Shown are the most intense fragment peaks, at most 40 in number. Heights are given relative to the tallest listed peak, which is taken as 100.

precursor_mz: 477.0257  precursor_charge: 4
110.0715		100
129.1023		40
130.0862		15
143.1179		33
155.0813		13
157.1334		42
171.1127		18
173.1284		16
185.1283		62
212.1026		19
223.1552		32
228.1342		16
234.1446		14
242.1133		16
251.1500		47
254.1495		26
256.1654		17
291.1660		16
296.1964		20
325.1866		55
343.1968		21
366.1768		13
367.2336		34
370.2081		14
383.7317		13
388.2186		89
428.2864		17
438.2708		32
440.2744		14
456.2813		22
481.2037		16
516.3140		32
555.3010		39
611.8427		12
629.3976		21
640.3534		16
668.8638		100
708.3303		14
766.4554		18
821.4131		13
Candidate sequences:
1) LAASILGGLDDIHIKPGSK - firm, 99%
Mods: none
Elemental formula: C85H145N23O26
Error: +0.3 ppm
Share of listed intensity explained: 88%
Backbone bonds with an ion: 15 of 18
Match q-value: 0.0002
From protein: rRNA 2'-O-methyltransferase fibrillarin (bma-fib-1, A0A0K0IZC8)
Taxon: Brugia malayi
Neutral mass: 1904.074 Da
Order not fixed by the main ion series: L1-A2, S18-K19
Labelled peaks: {"234.1446": "y2", "291.1660": "y3", "388.2186": "y4", "516.3140": "y5", "629.3976": "y6", "766.4554": "y7", "383.7317": "y7²⁺", "440.2744": "y8²⁺", "555.3010": "y10²⁺", "611.8427": "y11²⁺", "640.3534": "y12²⁺", "668.8638": "y13²⁺", "185.1283": "b2", "256.1654": "b3", "343.1968": "b4", "456.2813": "b5", "129.1023": "y1-H2O", "130.0862": "y1-NH3", "370.2081": "y4-H2O", "325.1866": "b4-H2O", "438.2708": "b5-H2O", "157.1334": "a2", "428.2864": "a5", "143.1179": "int LG-CO", "155.0813": "int PG", "171.1127": "int LG", "223.1552": "int IH-CO", "228.1342": "int LGG", "242.1133": "int PGS", "251.1500": "int IH", "366.1768": "int DIH", "481.2037": "int DDIH", "110.0715": "imm(H)"}

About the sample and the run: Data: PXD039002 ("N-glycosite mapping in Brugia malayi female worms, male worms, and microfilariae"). The sample material stems from Brugia malayi. Recorded for this sample: material: microfilariae; time: microfilariae; treatment: PNGase F deglycosylation in 18O water; extract: total tryptic peptides (no enrichment). For digestion, trypsin was used. Spectra were acquired by HCD fragmentation; the instrument was Q Exactive.